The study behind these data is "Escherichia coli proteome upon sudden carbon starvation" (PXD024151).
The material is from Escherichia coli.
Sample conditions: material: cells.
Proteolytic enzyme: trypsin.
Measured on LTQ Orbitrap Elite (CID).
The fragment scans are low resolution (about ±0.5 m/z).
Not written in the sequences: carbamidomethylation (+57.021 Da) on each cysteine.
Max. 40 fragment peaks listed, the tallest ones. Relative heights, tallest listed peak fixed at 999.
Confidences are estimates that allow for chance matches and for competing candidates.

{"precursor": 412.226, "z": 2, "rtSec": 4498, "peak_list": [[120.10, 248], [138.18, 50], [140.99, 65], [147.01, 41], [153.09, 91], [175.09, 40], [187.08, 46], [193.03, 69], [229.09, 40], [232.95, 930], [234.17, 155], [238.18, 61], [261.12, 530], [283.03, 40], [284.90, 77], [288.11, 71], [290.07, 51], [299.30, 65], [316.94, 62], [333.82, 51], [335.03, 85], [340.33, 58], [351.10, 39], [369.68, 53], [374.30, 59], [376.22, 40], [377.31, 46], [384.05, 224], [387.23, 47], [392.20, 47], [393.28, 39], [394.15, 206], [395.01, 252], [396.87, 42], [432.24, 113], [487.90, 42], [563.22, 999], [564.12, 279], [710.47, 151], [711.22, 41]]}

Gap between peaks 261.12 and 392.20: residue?
gap=131.08; residue=methionine (M); residue mass=131.04

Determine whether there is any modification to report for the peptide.
No, none to report.

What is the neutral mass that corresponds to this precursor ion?
M = (m/z − 1.00728) × 2 = 822.437 Da.

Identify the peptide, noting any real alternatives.
- LFMDAVK: near certain

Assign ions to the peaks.
147.01: y1 | 432.24: y4 | 563.22: y5 | 710.47: y6 | 261.12: b2 | 392.20: b3 | 229.09: y2-NH3 | 374.30: b3-H2O | 232.95: a2 | 120.10: F immonium | 564.12: y5 M+1

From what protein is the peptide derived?
1-deoxy-D-xylulose 5-phosphate reductoisomerase (dxr, Q8X8Y1), residues 134 to 140.

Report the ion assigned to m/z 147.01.
The annotation at m/z 147.01 is y1, which stands for the last residue (K), charge 1+.

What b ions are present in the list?
b2 and b3.